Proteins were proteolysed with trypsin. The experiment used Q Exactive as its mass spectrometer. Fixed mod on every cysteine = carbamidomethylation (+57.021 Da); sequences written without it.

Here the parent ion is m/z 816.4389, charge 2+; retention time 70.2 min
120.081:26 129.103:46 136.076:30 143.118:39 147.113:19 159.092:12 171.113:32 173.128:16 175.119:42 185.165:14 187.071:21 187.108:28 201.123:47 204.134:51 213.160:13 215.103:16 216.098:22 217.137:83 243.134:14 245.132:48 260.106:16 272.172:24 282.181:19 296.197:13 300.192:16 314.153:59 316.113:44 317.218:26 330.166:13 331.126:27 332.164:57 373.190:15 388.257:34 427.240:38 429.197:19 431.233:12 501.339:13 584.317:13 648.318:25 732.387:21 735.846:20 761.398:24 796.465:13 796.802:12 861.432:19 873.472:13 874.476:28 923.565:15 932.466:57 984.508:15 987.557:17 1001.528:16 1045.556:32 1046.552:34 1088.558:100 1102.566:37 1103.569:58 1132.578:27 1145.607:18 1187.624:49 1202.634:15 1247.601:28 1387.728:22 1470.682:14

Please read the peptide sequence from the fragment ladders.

Precursor neutral mass is 1630.863 Da (m/z 816.4389, charge state 2+).

y series | from C-terminus | start H2O + H+ (19.018):
y1 147.113: +128.095 = K
y2 204.134: +57.021 = G
y3 317.218: +113.084 = L/I
y4 388.257: +71.039 = A
y5 501.339: +113.082 = L/I
y? 873.472: +372.133 = a stretch of undetermined residues
y? 1001.528: +128.056 = Q
y? 1088.558: +87.030 = S
y? 1187.624: +99.066 = V
Step from the final y ion to the whole peptide (MH+): 444.25 = a stretch of undetermined residues

Reading from the N-terminal end, the b series starts at a proton (1.007):
b2 245.132: +244.125 = possibly F + P, or L/I + M
b3 332.164: +87.032 = S

From b 332.164, y 1187.624 and the neutral mass: 113.09 = L/I

Together the steps give <gap 244.125>SLVSQ<gap 372.133>LALGK, with each open stretch written as its mass. L stands for leucine or isoleucine, which have the same mass.

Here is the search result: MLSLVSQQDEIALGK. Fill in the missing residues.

ML accounts for the 244.125 gap (calc. 244.125).
QDE accounts for the 372.133 gap (calc. 372.128).
Peptide mass: 1630.860 Da (calculated).

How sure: very high, 99%
What each peak is: y1-H2O+ = 129.103; y1+ = 147.113; y2-NH3+ = 187.108; y2+ = 204.134; a2+ = 217.137; b2+ = 245.132; y3-NH3+ = 300.192; b3-H2O+ = 314.153; y3+ = 317.218; b3+ = 332.164; y4+ = 388.257; b4-H2O+ = 427.240; int(DEIA) = 429.197; y5+ = 501.339; y8+ = 873.472; y9-NH3+ = 984.508; y9+ = 1001.528; y10+ = 1088.558; y11+ = 1187.624